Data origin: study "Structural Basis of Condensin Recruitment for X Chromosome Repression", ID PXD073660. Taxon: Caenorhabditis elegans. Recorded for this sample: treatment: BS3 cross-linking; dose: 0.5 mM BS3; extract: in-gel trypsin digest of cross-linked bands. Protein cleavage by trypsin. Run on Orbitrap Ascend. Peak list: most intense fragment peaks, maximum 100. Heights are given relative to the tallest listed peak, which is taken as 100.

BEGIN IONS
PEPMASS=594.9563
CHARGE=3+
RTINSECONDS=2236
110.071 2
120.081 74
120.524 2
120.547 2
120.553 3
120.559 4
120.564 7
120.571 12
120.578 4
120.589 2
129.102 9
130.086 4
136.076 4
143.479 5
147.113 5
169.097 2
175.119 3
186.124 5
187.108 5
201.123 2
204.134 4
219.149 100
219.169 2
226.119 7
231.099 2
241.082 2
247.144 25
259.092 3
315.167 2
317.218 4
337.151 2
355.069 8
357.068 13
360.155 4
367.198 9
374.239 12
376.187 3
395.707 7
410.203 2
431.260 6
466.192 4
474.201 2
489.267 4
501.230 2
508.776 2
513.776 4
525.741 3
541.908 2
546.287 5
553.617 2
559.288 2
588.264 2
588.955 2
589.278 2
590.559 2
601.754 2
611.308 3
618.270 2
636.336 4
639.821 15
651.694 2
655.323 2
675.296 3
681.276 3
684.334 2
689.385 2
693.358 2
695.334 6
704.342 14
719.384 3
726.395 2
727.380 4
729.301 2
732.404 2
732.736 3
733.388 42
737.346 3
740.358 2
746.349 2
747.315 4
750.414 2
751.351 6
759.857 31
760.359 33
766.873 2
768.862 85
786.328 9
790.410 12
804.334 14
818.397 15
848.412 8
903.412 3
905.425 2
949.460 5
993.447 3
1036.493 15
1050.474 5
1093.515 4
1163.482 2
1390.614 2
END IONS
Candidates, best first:
  FVEEGK(+57.02)STDPFDGGIK, more likely than not
Ions assigned: 147.113 is y_1, 317.218 is y_3, 374.239 is y_4, 489.267 is y_5, 636.336 is y_6, 733.388 is y_7, 367.198 is y_7++, 848.412 is y_8, 949.460 is y_9, 1036.493 is y_10, 611.308 is y_11++, 639.821 is y_12++, 704.342 is y_13++, 768.862 is y_14++, 818.397 is y_15++, 247.144 is b_2, 376.187 is b_3, 1050.474 is b_9, 525.741 is b_9++, 129.102 is y_1-H2O, 130.086 is y_1-NH3, 695.334 is y_13-H2O++, 759.857 is y_14-H2O++, 219.149 is a_2, 588.955 is precursor-H2O+++, 589.278 is precursor-NH3+++, 231.099 is int(EE-CO), 241.082 is int(EE-H2O), 259.092 is int(EE), 360.155 is int(DPF), 474.201 is int(PFDGG), 501.230 is int(EEGK(+57.02)), 120.081 is F immonium, 760.359 is y_14-H2O++ isotope